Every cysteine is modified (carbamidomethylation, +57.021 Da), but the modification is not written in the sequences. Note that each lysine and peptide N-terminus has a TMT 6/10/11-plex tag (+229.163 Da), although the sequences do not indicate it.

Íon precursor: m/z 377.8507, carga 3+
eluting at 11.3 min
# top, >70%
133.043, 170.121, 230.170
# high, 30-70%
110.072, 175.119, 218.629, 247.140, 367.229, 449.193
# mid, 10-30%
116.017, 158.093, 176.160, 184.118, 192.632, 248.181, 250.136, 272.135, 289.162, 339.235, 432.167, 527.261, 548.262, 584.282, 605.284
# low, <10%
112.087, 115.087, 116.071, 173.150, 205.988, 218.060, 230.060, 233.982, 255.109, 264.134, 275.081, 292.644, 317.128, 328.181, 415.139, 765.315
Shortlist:
1) HCGVCNR | 99%
PTMs: only the fixed ones; Molecular formula: C41[13C]4H75N16[15N]O13S2; Theoretical neutral mass: 1130.5276 Da; Error: +2.3 ppm; Cleavages seen: 6 of 6; Protein match: Palmitoyltransferase ZDHHC17 (Zdhhc17, Q80TN5); Taxon: Mus musculus; Observed mass: 1130.530 Da
Explained peaks: 175.119 y1, 289.162 y2, 449.193 y3, 548.262 y4, 605.284 y5, 765.315 y6, 367.229 b1, 184.118 b1++, 527.261 b2, 264.134 b2++, 584.282 b3, 292.644 b3++, 158.093 y1-NH3, 272.135 y2-NH3, 432.167 y3-NH3, 339.235 a1, 218.060 CG internal, 275.081 CN internal, 317.128 CGV internal, 110.072 Imm-H, 112.087 Imm-R-NH3, 133.043 Imm-C(cam), 230.170 whole tag

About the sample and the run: The sample material stems from Mus musculus. Sample conditions: material: skeletal muscle. The proteins were cleaved with trypsin. Mass spectrometer used: Q Exactive HF.